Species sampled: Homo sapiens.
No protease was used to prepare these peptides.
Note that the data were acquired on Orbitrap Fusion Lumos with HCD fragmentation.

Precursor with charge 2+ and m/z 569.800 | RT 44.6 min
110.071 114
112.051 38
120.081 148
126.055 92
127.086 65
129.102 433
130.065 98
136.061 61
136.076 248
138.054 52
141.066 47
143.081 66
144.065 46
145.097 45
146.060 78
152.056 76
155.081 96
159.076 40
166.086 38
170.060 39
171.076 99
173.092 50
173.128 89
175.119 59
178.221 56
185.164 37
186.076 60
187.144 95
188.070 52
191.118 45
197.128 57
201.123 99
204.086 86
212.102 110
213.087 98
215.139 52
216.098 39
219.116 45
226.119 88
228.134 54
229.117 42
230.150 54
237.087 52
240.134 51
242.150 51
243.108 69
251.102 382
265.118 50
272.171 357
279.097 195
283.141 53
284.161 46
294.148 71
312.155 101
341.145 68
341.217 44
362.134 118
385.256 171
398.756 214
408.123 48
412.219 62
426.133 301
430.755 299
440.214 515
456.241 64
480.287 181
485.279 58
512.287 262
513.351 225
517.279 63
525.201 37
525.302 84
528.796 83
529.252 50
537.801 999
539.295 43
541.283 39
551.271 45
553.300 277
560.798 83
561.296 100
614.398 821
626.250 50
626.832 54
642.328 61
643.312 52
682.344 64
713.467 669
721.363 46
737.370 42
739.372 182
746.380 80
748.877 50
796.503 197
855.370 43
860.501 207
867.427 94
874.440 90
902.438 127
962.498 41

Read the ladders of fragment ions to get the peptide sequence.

Precursor: m/z 569.800; charge: 2+; neutral mass: 1137.585 Da.

The y ions, taken from the C-terminus, build up from water plus a proton (19.018):
y1 175.119: +156.101 = R
y2 272.171: +97.052 = P
y3 385.256: +113.085 = L/I
y4 513.351: +128.095 = K
y5 614.398: +101.047 = T
y6 713.467: +99.069 = V
y7 860.501: +147.034 = M(+15.99)
Remaining mass between the last y ion and MH+: 278.09 = possibly D + Y, or F + M, or M + M(+15.99)

Starting from a proton (1.007), the b series reads from the N-terminus:
b2 279.097: +278.090 = possibly D + Y, or F + M, or M + M(+15.99)
b3 426.133: +147.036 = M(+15.99)
b4 525.201: +99.068 = V
b5 626.250: +101.049 = T
b7 867.427: +241.177 = possibly K + L/I
Interval from the last b ion to the full peptide (MH+ less H2O): 253.16 = possibly P + R

These singly charged ions give only part of the sequence: {278.090}M[+15.9949]VTKLPR. L stands for leucine or isoleucine, which have the same mass.

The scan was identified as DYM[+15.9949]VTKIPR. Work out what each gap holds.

278.090: DY, 278.090 by calculation
Peptide mass: 1137.585 Da (calculated).

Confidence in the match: confident, 99%
Fragment annotation: immonium Y at 136.076, y1 at 175.119, a2 at 251.102, y2 at 272.171, b2 at 279.097, b3-CH4SO at 362.134, y3 at 385.256, y7-CH4SO 2+ at 398.756, b3-H2O at 408.123, b3 at 426.133, y7 2+ at 430.755, y8-CH4SO 2+ at 480.287, y8 2+ at 512.287, y4 at 513.351, b4 at 525.201, precursor-CH4SO 2+ at 537.801, precursor-H2O 2+ at 560.798, precursor-H2O 2+ M+1 at 561.296, y5 at 614.398, b5 at 626.250, y6 at 713.467, y7-CH4SO at 796.503, y7 at 860.501, b7 at 867.427